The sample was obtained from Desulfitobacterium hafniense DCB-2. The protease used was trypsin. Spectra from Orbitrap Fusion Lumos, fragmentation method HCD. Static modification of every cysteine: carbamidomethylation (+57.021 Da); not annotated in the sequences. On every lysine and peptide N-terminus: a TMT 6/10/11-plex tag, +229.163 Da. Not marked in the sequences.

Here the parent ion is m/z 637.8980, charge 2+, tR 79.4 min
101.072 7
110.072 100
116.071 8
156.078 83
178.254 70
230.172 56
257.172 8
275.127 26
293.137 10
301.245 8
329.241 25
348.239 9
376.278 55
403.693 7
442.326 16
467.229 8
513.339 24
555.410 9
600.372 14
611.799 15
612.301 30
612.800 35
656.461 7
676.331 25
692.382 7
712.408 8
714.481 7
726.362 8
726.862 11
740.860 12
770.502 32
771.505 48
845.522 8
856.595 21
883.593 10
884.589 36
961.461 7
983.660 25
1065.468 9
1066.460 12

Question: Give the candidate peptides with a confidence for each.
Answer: VILTGGIVHH
Probability: 0.99
Alternative assignments: none found

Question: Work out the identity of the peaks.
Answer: 156.078 -> y1; 293.137 -> y2; 329.241 -> b1; 442.326 -> b2; 555.410 -> b3; 656.461 -> b4; 770.502 -> b6; 883.593 -> b7; 275.127 -> y2-H2O; 301.245 -> a1; 110.072 -> immonium H; 230.172 -> whole tag

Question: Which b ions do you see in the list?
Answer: b1, b2, b3, b4, b6 and b7.

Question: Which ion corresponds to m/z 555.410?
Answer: That's b3 at m/z 555.410, in other words the first 3 residues (VIL), charge 1+.